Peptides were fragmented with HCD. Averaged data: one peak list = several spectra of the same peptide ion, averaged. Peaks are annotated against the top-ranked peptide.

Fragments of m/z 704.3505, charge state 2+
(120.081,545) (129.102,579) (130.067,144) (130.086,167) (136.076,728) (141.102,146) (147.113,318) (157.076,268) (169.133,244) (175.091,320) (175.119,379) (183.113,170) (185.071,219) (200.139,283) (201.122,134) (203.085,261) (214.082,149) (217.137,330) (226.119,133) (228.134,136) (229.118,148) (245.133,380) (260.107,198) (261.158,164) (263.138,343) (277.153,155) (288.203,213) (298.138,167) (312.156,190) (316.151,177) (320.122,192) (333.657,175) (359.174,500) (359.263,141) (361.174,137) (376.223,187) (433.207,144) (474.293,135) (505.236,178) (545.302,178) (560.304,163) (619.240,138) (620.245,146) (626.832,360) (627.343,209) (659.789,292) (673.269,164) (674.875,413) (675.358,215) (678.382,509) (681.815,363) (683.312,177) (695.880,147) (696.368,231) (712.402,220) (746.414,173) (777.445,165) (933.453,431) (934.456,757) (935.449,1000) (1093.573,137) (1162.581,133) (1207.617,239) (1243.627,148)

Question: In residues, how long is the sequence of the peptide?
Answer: Peptide length = 13 residues.

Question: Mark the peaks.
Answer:
- 120.081: imm F
- 129.102: y1-H2O
- 130.086: y1-NH3
- 147.113: y1
- 175.091: a2
- 203.085: b2
- 260.107: b3
- 359.263: y3
- 474.293: y4
- 678.382: y6
- 777.445: y7

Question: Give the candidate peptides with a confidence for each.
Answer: MAGNEQVGFDLVK (confidence 99%)

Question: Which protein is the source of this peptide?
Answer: Deoxyribose-phosphate aldolase (deoC, P0A6L0), residues 111 to 123.

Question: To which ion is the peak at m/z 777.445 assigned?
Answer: The identity of the m/z 777.445 peak is y7: the last 7 residues (VGFDLVK), charge 1+.